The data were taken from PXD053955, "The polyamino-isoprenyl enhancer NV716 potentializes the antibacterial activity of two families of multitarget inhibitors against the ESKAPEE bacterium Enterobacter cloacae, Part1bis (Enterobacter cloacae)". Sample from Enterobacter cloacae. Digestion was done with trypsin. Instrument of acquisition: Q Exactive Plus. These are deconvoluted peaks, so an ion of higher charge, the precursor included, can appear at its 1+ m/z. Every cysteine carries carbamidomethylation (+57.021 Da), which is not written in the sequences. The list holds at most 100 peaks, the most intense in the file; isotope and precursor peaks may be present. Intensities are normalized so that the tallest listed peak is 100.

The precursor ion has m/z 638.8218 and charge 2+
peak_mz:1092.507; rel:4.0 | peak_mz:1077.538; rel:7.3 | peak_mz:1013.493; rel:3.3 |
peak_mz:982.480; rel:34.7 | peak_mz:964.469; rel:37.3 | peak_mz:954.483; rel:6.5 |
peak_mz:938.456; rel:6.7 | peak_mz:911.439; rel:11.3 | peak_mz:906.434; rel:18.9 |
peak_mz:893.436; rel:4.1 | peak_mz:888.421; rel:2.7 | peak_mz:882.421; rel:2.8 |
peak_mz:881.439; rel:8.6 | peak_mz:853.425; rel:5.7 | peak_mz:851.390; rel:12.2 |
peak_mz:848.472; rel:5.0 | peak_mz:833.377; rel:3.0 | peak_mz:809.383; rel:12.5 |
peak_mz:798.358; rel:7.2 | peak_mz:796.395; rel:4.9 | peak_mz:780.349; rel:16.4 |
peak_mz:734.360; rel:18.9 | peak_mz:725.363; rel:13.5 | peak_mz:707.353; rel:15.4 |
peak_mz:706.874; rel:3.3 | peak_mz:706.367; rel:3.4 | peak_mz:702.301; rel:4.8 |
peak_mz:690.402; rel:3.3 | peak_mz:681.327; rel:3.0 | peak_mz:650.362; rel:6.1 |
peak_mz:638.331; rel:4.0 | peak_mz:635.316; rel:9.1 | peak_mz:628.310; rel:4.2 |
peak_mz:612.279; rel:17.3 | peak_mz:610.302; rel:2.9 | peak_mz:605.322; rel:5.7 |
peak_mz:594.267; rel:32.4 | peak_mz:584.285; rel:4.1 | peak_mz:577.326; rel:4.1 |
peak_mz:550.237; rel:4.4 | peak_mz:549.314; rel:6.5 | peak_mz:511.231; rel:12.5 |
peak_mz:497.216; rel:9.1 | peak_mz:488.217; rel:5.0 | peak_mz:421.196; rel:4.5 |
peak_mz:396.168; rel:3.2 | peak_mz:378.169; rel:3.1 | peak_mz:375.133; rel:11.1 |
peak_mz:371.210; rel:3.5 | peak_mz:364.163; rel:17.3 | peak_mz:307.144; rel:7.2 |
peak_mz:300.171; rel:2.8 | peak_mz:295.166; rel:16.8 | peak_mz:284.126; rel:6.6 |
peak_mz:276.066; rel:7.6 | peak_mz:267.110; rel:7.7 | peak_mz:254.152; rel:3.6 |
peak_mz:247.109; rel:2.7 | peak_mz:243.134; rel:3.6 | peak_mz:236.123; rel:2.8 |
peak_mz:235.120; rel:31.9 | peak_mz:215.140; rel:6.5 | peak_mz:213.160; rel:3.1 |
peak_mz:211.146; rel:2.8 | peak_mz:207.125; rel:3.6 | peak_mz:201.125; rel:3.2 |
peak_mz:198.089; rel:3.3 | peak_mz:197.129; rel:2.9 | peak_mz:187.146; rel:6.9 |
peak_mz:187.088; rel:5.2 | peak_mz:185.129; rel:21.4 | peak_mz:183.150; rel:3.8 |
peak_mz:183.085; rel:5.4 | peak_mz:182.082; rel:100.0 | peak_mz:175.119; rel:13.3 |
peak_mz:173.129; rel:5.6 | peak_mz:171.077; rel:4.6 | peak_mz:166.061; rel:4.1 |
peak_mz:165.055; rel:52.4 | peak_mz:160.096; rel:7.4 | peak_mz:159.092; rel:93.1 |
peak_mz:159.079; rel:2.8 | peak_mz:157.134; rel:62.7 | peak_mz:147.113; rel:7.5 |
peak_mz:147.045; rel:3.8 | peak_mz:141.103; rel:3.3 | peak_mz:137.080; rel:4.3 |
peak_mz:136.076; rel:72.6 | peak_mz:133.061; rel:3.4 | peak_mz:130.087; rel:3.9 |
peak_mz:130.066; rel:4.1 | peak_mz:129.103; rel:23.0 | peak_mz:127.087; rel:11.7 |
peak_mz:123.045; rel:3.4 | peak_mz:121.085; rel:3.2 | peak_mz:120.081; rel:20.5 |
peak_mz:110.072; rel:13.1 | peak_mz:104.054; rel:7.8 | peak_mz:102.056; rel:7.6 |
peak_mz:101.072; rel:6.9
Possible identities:
- ALWPHEFTLY - near certain
PTMs: none
Formula: C64H85N13O15
Theoretical neutral mass: 1275.6288 Da
Precursor error: +0.2 ppm
Share of listed intensity explained: 63%
Cleavages seen: 8 of 9
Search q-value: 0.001
Termini: one end was not made by the enzyme
Residues the ladder does not order: A1-L2
Matched peaks: 182.082 is y1 | 295.166 is y2 | 809.383 is y6 | 906.434 is y7 | 1092.507 is y8 | 185.129 is b2 | 371.210 is b3 | 605.322 is b5 | 734.360 is b6 | 881.439 is b7 | 982.480 is b8 | 888.421 is y7-H2O | 964.469 is b8-H2O | 1077.538 is b9-H2O | 157.134 is a2 | 577.326 is a5 | 706.367 is a6 | 954.483 is a8 | 187.146 is int TL-CO | 197.129 is int TL-H2O | 207.125 is int PH-CO | 215.140 is int TL | 235.120 is int PH | 267.110 is int HE | 300.171 is int LW | 364.163 is int PHE | 378.169 is int EFT | 421.196 is int WPH | 511.231 is int PHEF | 612.279 is int PHEFT | 725.363 is int PHEFTL | 102.056 is immonium E | 110.072 is immonium H | 120.081 is immonium F | 136.076 is immonium Y | 159.092 is immonium W | 121.085 is immonium F 13C | 137.080 is immonium Y 13C | 160.096 is immonium W 13C | 183.085 is y1 13C | 236.123 is int PH 13C